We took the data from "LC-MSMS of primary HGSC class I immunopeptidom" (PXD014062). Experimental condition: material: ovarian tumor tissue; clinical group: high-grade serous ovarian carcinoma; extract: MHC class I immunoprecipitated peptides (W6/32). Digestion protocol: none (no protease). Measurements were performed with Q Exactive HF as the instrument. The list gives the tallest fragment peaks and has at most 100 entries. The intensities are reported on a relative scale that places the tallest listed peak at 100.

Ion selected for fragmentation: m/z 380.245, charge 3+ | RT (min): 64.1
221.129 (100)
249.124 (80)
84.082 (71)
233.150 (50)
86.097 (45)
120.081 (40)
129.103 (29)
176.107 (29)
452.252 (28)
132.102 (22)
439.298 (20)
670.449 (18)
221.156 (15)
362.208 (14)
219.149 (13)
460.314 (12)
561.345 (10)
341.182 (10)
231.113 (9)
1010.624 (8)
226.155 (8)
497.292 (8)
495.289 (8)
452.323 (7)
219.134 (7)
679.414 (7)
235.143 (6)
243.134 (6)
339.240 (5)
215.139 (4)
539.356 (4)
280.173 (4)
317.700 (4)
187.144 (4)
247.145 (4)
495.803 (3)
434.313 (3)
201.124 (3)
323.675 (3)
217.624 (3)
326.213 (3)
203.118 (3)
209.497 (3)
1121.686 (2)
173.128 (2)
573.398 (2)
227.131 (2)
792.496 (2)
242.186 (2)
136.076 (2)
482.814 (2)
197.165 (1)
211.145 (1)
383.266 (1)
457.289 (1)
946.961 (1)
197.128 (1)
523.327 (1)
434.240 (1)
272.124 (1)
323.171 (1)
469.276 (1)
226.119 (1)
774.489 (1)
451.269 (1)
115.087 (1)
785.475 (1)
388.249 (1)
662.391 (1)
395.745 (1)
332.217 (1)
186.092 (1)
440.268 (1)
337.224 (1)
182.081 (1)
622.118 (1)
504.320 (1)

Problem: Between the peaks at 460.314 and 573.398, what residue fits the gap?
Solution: The spacing comes out at 113.084. That corresponds to leucine or isoleucine (L/I), residue mass 113.084.

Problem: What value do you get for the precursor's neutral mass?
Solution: (m/z − 1.00728) × 3 = 1137.713 Da.

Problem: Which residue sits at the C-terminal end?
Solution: Leucine or isoleucine (L/I)

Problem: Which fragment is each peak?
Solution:
y1 +L	132.102
y2 +S	219.134
y3 +I	332.217
y4 +K	460.314
y5 +L	573.398
y6 +P	670.449
y7 +D	785.475
y8++ +K	457.289
y9 +P	1010.624
b2 +KP	226.155
b4 +KD	469.276
b4++	235.143
b6 +PL	679.414
b9++ +KIS	504.320
y2-H2O	201.124
b3-NH3	337.224
b4-H2O	451.269
b4-NH3	452.252
b6-NH3	662.391
b7-NH3++	395.745
b9-NH3++	495.803
int PLK	339.240
int PKD	341.182
int PLKI	452.323
int PLKIS	539.356
K-NH3 immonium	84.082
L/I immonium	86.097

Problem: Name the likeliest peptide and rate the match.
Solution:
1. KPKDPLKISL (prob. 0.99)

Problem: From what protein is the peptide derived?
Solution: Serine/threonine-protein phosphatase 2A regulatory subunit B'' subunit gamma (PPP2R3C, Q969Q6), residues 399 to 408.